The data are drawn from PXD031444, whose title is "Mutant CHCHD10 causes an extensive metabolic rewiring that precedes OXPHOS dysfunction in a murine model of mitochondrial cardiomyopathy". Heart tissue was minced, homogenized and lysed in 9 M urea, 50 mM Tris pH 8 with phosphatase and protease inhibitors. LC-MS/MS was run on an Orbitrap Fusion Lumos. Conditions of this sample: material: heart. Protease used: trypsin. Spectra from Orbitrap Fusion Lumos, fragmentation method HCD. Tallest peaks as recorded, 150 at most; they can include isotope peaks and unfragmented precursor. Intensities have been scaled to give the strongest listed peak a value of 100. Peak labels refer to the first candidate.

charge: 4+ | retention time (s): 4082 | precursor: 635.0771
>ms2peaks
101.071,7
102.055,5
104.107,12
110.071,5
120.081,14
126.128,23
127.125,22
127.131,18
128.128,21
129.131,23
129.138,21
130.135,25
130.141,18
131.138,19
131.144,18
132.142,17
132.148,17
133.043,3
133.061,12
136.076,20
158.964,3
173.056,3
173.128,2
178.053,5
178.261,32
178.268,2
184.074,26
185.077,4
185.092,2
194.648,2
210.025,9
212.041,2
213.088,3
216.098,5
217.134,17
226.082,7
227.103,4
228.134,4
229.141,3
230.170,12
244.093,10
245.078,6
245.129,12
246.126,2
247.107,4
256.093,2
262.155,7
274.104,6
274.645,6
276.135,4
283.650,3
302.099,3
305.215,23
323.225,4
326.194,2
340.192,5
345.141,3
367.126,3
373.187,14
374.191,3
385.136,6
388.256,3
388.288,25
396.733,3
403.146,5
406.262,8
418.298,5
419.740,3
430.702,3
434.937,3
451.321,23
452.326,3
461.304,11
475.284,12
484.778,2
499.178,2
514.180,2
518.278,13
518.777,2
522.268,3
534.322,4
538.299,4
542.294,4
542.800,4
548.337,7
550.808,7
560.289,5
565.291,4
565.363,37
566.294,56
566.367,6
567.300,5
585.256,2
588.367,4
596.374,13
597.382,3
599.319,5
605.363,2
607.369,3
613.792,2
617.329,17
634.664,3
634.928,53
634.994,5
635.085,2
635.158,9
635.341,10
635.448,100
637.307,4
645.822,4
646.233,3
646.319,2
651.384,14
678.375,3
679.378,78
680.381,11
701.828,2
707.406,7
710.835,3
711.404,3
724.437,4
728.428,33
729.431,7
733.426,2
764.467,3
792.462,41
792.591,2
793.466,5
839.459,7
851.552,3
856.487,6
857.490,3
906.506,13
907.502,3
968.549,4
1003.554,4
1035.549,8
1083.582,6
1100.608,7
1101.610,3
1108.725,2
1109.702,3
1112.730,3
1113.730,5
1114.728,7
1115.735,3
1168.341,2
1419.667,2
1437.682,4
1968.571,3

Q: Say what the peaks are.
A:
| m/z | ion |
|---|---|
| 679.378 | b3 |
| 566.294 | b2 |
| 792.462 | b4 |
| 565.363 | y2 |
| 728.428 | y3 |
| 130.135 | reporter ion |
| 305.215 | whole tag |
| 129.131 | reporter ion |
| 126.128 | reporter ion |
| 127.125 | reporter ion |
| 128.128 | reporter ion |
| 129.138 | reporter ion |
| 136.076 | imm Y |
| 131.138 | reporter ion |
| 130.141 | reporter ion |
| 127.131 | reporter ion |
| 131.144 | reporter ion |
| 132.142 | reporter ion |
| 217.134 | int. PF-CO |
| 132.148 | reporter ion |
| 373.187 | int. PFQ |
| 651.384 | a3 |
| 120.081 | imm F |
| 596.374 | int. YK[+304.2071] |
| 906.506 | b5 |
| 245.129 | int. PF |
| 680.381 | b3 isotope |
| 244.093 | int. NE |
| 406.262 | b1 |
| 1035.549 | b6 |
| 729.431 | y3 isotope |
| 1100.608 | y6 |
| 548.337 | y2-NH3 |
| 550.808 | y6++ |
| 226.082 | int. NE-H2O |
| 839.459 | y4-NH3 |
| 101.071 | imm Q |
| 566.367 | y2 isotope |
| 245.078 | int. DE |
| 856.487 | y4 |
| 1083.582 | y6-NH3 |
| 274.104 | int. TGD |
| 793.466 | b4 isotope |
| 216.098 | int. NE-CO |
| 567.300 | b2 isotope |
| 403.146 | int. ETGD |
| 102.055 | imm E |
| 276.135 | int. FQ |
| 228.134 | int. LN |
| 1437.682 | b10 |
| 542.294 | y6-NH3++ |
| 538.299 | a2 |
| 724.437 | int. QYK[+304.2071] |
| 968.549 | int. PFQYK[+304.2071] |
| 542.800 | y6-NH3++ isotope |
| 227.103 | int. EP |
| 1003.554 | y5 |
| 133.043 | imm C(cam) |
| 173.056 | int. GD |
| 907.502 | b5 isotope |
| 857.490 | y4 isotope |
| 345.141 | int. NET |
| 597.382 | int. YK[+304.2071] isotope |
| 711.404 | y3-NH3 |
| 302.099 | int. GDE |
| 764.467 | a4 |
| 374.191 | int. PFQ isotope |
| 1101.610 | y6 isotope |
| 256.093 | int. TGD-H2O |
| 1419.667 | b10-H2O |

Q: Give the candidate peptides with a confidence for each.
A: [+304.2071]-TC[+57.0215]LLNETGDEPFQYK[+304.2071]N, very strong

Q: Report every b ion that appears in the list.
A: b1, b2, b3, b4, b5, b6 and b10.

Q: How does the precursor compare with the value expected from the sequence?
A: By calculation the m/z is 635.0764, which means an error of +1.1 ppm.

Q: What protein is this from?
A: Glutamine synthetase (Glul, P15105), residues 358 to 373; it is shared, with other genes numbering 1.